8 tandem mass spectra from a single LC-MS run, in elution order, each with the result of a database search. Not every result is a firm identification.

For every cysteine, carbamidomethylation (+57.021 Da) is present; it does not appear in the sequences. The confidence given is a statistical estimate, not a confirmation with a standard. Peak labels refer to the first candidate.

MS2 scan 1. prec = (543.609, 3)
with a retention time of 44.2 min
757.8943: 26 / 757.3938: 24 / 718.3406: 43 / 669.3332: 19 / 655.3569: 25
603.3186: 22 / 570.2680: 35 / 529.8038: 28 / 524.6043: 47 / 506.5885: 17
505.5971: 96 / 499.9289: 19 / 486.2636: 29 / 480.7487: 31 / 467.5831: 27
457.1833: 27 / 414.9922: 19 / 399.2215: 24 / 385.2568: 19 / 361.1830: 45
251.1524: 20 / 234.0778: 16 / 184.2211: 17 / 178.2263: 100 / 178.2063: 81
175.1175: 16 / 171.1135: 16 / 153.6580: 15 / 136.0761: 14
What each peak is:
175.12  y1
361.18  y3
457.18  b4
480.75  y6 2+
570.27  b5
603.32  y4
655.36  y9 2+
669.33  b6
718.34  y5
757.39  y11 2+
757.89  y11 2+ iso1
Proposed peptide: DGFHLVK[GG]DK[GG]ADR - 0.90
Monoisotopic mass: 1627.8067 Da
Share of listed intensity explained: 34%
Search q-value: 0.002
Order taken from the database: G2-F3, A10-D11

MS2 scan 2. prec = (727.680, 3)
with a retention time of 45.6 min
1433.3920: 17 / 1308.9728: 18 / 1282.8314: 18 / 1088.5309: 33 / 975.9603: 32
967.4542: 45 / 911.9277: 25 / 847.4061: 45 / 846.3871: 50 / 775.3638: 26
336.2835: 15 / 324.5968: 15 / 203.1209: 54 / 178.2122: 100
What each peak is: no ion series assigned
Proposed peptide: unassigned

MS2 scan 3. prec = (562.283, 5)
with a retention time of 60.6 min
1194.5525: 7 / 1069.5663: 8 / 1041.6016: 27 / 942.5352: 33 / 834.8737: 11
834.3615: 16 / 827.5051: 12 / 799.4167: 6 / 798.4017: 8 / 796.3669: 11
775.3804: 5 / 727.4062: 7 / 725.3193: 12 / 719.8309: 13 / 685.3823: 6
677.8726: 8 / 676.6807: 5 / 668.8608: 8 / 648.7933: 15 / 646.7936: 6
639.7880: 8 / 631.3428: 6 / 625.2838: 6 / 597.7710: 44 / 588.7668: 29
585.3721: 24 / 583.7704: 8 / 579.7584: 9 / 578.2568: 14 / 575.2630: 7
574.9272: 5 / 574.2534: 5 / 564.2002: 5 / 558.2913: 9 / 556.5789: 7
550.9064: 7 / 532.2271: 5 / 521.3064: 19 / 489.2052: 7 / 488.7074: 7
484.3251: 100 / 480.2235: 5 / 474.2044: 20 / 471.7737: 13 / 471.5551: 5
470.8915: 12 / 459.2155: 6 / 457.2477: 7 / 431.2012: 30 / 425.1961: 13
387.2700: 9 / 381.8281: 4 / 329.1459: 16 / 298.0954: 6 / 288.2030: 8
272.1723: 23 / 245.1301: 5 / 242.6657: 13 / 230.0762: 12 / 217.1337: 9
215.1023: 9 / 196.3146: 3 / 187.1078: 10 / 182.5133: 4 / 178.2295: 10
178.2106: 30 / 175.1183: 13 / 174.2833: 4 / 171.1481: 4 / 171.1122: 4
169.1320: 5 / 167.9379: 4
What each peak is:
175.12  y1
187.11  DV-CO internal
215.10  DV internal
217.13  PF-CO internal
230.08  ND internal
242.67  y4 2+
245.13  PF internal
288.20  y2
298.10  b2
329.15  NDV internal
387.27  y3
431.20  b10 3+
457.25  y11 3+
471.77  y7 2+
480.22  b11 3+
484.33  y4
488.71  b7-H2O 2+
489.21  b7-NH3 2+
521.31  y8 2+
556.58  b13 3+
558.29  VDK[GG]T internal
564.20  b4
585.37  y5
588.77  b9-H2O 2+
597.77  b9 2+
685.38  y11 2+
719.83  b11 2+
827.51  y6
834.36  b13 2+
942.54  y7
1041.60  y8
1194.55  b9
Proposed peptide: HCEHTK[GG]SLSPFNDVVDK[GG]TPVIR - 0.80; else none of these - 0.20

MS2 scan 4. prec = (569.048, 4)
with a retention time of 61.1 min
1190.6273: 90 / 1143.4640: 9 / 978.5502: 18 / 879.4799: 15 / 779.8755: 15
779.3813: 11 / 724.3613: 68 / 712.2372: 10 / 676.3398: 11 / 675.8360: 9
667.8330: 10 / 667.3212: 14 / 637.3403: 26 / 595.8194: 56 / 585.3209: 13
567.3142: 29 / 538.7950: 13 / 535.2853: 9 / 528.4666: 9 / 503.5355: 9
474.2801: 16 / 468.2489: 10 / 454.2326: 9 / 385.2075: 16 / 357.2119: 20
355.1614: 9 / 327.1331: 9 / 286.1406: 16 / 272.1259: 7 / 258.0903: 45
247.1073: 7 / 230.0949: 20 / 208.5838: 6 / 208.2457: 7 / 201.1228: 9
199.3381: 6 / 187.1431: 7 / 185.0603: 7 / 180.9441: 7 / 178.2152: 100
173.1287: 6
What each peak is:
173.13  IS-CO internal
201.12  IS internal
230.09  PC-CO internal
258.09  PC internal
272.13  GDV internal
286.14  b3
357.21  a4
385.21  b4
474.28  y3
567.31  b6-H2O
585.32  b6
595.82  y8 2+
637.34  y4
667.32  y9-NH3 2+
675.84  y9 2+
676.34  y9 2+ iso1
724.36  y10 2+
779.38  y11-H2O 2+
779.88  y11-NH3 2+
879.48  y5
978.55  y6
1190.63  y8
Proposed peptide: LGDVISIQPCPDVK[GG]YGK[GG]R - 0.90
Monoisotopic mass: 2272.1634 Da
Share of listed intensity explained: 68%
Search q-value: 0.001
Order taken from the database: L1-D3, I5-S6, I7-Q8, P11-D12, G16-R18

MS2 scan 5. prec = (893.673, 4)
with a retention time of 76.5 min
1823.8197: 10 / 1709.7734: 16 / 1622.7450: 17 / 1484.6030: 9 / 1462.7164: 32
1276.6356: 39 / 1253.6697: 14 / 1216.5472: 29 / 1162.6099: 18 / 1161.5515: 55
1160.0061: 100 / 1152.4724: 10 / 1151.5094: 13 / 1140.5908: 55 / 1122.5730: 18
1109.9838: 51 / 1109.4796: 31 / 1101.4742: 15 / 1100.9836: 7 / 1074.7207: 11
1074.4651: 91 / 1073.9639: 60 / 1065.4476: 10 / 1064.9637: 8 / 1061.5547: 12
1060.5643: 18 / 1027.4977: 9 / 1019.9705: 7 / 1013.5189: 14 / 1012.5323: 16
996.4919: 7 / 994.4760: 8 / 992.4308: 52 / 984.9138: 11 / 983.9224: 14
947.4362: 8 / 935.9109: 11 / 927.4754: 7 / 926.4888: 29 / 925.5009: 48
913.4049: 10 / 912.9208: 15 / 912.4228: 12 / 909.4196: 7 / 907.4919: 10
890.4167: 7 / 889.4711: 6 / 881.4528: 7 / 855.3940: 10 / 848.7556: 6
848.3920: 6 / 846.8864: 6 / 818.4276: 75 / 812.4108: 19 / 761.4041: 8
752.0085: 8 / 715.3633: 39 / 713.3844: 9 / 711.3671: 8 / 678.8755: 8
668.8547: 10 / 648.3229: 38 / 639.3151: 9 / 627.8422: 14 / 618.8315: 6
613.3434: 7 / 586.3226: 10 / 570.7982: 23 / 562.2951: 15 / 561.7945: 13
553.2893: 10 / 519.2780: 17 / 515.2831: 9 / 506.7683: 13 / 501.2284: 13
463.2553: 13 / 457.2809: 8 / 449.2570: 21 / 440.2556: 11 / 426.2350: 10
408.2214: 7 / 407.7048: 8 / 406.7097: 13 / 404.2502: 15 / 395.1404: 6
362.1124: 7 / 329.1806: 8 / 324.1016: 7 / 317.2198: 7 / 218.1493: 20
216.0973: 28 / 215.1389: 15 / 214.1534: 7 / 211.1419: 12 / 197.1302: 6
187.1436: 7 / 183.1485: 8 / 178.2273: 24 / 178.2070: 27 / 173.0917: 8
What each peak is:
173.09  TA internal
187.14  a2
197.13  b2-H2O
215.14  b2
216.10  SQ internal
218.15  y2
317.22  y3
324.10  YC internal
329.18  LSQ internal
362.11  CNS internal
395.14  AYC internal
404.25  y4
406.71  b6 2+
426.24  PLSQ internal
440.26  b3-NH3
457.28  b3
463.26  b7 2+
501.23  K[GG]EE internal
506.77  b8 2+
519.28  y5
561.79  b9-H2O 2+
562.30  b9-H2O 2+ iso1
570.80  b9 2+
586.32  b4
618.83  b10-NH3 2+
648.32  y6
668.85  b11-H2O 2+
713.38  b12 2+
715.36  b5
761.40  y7
812.41  b6
818.43  y8
846.89  y14-NH3 2+
855.39  y14 2+
907.49  b7-H2O
912.42  y15 2+
912.92  y15 2+ iso1
925.50  b7
983.92  y16-NH3 2+
992.43  y16 2+
1012.53  b8
1060.56  y9
1064.96  y17-H2O 2+
1065.45  y17-NH3 2+
1073.96  y17 2+
1074.47  y17 2+ iso1
1109.48  y18 2+
1109.98  y18 2+ iso1
1122.57  b9-H2O
1140.59  b9
1160.01  y19 2+
1216.55  y20 2+
1253.67  b10
1276.64  y11
1462.72  y12
1622.75  y13
1709.77  y14
1823.82  y15
Proposed peptide: LTK[GG]EEPLSQITAYCNSCWDTK[GG]GLEDSVAK - 0.85; else none of these - 0.15
Monoisotopic mass: 3570.6607 Da
Share of listed intensity explained: 72%
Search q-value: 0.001
Order taken from the database: L1-T2, D19-T20, A28-K29

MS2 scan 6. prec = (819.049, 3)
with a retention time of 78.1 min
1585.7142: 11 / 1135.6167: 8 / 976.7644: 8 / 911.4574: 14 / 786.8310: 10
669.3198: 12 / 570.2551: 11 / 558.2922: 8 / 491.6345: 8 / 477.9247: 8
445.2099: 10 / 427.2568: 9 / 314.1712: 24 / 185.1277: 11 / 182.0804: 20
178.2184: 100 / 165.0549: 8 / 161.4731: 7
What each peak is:
182.08  y1
185.13  b2
314.17  b3
427.26  b4
445.21  AELM internal
558.29  b5
1585.71  y14
Proposed peptide: IAELMPGASGAEVK[GG]GVCTEAGMY - 0.90
Monoisotopic mass: 2454.1229 Da
Share of listed intensity explained: 32%
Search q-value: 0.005
Order taken from the database: I1-A2, P6-S9, G10-M22

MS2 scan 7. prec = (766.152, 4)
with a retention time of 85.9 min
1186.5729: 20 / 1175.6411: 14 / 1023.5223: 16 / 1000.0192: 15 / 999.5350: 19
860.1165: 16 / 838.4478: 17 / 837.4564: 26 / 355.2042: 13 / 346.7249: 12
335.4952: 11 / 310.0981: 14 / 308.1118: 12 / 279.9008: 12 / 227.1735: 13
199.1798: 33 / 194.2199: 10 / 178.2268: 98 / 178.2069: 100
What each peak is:
199.18  a2
227.17  b2
355.20  y3
837.46  y8
1023.52  y10
1186.57  y11
Proposed peptide: IITFTK[GG]NNQFQALLQYADPVSAQHAK at M+1 - 0.35; else IITFTK[GG]NN[Deamidated]QFQALLQYADPVSAQHAK - 0.10; else IITFTK[GG]N[Deamidated]NQFQALLQYADPVSAQHAK - 0.10; else none of these - 0.45

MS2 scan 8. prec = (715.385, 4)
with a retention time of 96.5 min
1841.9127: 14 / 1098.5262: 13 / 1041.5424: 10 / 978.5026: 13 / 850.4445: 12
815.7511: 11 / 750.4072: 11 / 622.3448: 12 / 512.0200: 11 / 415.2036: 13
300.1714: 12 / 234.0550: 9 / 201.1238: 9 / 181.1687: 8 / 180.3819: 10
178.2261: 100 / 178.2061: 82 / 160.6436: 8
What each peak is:
300.17  b2
415.20  b3
622.34  y6
850.44  y8
978.50  y9
Proposed peptide: IWDLEGK[GG]IIVDELK[GG]QEVISTSSK - 0.35; else none of these - 0.65

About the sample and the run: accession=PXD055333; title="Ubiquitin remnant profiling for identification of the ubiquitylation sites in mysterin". This sample is of Homo sapiens origin. Experimental condition: strain: HEK293T; material: cells; genotype: mysterin RING finger and RZ finger mutant (H4014N/H4509A) overexpression; extract: K-ε-GG ubiquitin remnant peptide enrichment. The peptides come from proteins digested with trypsin. Instrument used: Orbitrap Fusion Lumos. Fragmentation used: HCD.